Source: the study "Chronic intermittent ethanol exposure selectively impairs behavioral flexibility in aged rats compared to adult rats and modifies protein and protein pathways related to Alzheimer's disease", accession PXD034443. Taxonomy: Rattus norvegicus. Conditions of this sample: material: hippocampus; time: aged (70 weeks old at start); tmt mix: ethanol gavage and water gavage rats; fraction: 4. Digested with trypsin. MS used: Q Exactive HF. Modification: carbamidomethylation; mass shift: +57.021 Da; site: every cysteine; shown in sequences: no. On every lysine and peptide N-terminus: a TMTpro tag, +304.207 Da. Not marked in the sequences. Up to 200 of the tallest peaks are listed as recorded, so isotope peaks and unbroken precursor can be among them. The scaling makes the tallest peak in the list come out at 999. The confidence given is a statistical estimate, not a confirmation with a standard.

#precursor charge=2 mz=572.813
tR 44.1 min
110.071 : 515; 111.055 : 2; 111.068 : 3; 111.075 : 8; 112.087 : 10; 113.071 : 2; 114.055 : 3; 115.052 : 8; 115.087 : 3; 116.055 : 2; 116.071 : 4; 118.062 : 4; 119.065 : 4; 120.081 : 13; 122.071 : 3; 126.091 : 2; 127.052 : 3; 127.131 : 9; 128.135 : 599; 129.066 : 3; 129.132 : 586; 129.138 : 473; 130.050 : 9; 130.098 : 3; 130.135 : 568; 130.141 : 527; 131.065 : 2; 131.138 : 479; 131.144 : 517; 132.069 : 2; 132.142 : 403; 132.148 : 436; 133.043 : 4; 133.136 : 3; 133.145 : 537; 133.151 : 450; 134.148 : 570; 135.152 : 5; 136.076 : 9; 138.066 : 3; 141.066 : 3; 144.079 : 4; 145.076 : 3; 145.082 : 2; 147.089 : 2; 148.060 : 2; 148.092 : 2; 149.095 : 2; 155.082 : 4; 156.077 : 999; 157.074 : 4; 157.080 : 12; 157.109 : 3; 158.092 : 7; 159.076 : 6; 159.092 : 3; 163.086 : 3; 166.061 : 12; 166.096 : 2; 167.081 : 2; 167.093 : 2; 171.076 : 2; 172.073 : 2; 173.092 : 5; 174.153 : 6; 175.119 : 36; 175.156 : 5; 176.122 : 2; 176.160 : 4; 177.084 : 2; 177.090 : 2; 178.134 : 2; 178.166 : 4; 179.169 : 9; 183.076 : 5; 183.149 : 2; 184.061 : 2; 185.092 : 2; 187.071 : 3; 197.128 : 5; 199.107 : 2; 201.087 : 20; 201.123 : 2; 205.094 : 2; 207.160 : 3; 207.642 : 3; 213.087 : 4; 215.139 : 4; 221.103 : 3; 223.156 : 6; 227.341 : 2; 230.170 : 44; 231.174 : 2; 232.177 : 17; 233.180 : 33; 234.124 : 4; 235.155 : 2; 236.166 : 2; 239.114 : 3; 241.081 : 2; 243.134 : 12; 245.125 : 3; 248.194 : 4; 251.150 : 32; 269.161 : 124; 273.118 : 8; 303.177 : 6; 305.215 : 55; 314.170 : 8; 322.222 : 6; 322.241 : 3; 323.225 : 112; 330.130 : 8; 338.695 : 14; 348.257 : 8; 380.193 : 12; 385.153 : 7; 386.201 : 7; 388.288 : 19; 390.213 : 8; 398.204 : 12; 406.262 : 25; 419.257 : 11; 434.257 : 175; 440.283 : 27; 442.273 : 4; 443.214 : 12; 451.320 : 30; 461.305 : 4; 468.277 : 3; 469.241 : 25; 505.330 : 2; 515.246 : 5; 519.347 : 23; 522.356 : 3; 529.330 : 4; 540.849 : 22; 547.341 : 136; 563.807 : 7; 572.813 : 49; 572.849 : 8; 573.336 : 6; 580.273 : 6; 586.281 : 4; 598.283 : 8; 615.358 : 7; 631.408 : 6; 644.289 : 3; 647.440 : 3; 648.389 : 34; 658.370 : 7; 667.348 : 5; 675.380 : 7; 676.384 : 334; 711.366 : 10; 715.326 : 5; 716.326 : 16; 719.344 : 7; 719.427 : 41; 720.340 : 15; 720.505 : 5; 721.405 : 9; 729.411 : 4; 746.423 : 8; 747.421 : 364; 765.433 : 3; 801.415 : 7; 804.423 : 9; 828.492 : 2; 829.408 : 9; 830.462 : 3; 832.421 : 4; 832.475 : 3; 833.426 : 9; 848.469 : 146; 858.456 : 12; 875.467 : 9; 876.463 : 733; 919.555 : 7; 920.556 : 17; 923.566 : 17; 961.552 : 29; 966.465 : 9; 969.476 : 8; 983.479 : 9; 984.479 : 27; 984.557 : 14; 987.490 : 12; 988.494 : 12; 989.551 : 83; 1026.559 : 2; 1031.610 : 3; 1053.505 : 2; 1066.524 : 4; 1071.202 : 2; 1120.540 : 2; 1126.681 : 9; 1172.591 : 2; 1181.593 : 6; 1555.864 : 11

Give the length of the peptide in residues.
7 amino acid residues.

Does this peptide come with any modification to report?
Modifications to report: none.

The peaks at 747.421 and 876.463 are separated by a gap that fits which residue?
Between the peaks lies a gap of 129.042, matching glutamate (E), for which the residue mass is 129.043.

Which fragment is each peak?
156.077 is y1 +H | 269.161 is y2 +I | 398.204 is y3 +E | 469.241 is y4 +A | 598.283 is y5 +E | 711.366 is y6 +I | 434.257 is b1 +E | 547.341 is b2 +I | 676.384 is b3 +E | 747.421 is b4 +A | 876.463 is b5 +E | 989.551 is b6 +I | 138.066 is y1-H2O | 251.150 is y2-H2O | 380.193 is y3-H2O | 580.273 is y5-H2O | 529.330 is b2-H2O | 658.370 is b3-H2O | 729.411 is b4-H2O | 858.456 is b5-H2O | 406.262 is a1 | 519.347 is a2 | 648.389 is a3 | 719.427 is a4 | 848.469 is a5 | 961.552 is a6 | 563.807 is precursor-H2O++ | 572.813 is precursor++ | 173.092 is int. EA-CO | 183.076 is int. EA-H2O | 201.087 is int. EA | 215.139 is int. IE-CO | 243.134 is int. IE | 314.170 is int. IEA | 330.130 is int. EAE | 443.214 is int. IEAE | 110.071 is imm(H) | 305.215 is tag ion | 127.131 is tag reporter | 128.135 is tag reporter | 129.132 is tag reporter | 129.138 is tag reporter | 130.135 is tag reporter | 130.141 is tag reporter | 131.138 is tag reporter | 131.144 is tag reporter | 132.142 is tag reporter | 132.148 is tag reporter | 133.136 is tag reporter | 133.145 is tag reporter | 133.151 is tag reporter | 134.148 is tag reporter | 135.152 is tag reporter | 111.075 is imm(H) M+1 | 157.080 is y1 M+1

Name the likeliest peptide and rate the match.
EIEAEIH
ID confidence: 99%
Competing matches: none close

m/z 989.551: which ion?
m/z 989.551 is due to b6, that is, the first 6 residues (EIEAEI), charge 1+.

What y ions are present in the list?
y1, y2, y3, y4, y5 and y6.